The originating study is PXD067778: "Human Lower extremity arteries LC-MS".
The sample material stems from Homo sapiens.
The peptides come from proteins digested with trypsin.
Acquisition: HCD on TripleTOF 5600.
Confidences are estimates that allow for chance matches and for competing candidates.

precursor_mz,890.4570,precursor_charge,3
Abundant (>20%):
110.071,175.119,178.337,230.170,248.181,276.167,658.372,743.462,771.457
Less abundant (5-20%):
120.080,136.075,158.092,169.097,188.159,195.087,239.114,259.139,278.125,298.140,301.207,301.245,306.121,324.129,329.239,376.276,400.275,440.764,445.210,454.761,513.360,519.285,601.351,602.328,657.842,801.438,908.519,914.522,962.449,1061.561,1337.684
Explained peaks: 175.119 is y1+ +R | 276.167 is y2+ +T | 1061.561 is y9+ | 1337.684 is y11+ +FE | 329.239 is b1+ +[TMT6plex]-V | 601.351 is b4+ +SGQ | 658.372 is b5+ +G | 771.457 is b6+ +L | 908.519 is b7+ +H | 454.761 is b7++ | 519.285 is b8++ +E | 158.092 is y1-NH3+ | 259.139 is y2-NH3+ | 657.842 is b11-H2O++ | 301.245 is a1+ | 743.462 is a6+ | 169.097 is int(PA) | 195.087 is int(GH) | 239.114 is int(HT) | 298.140 is int(EPA) | 306.121 is int(HEG-H2O) | 324.129 is int(HEG) | 445.210 is int(FEPA) | 110.071 is imm H | 120.080 is imm F | 230.170 is tag ion
What it could be:
* [TMT6plex]-VSGQGLHEGHTFEPAEFIIDTR	highly likely
PTMs: a TMT 6/10/11-plex tag on the N-terminus | Molecular formula: C116[13C]4H182N31[15N]O37 | Precursor error: +1.6 ppm | Intensity explained: 76% | Bonds covered: 10 of 21 | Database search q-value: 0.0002 | Protein: Filamin-A (FLNA, P21333) | Residues: 2052-2073 | Organism: Homo sapiens | Measured neutral mass: 2668.349 Da | Residues the ladder does not order: S2-Q4, G9-T11, F12-E13, P14-D20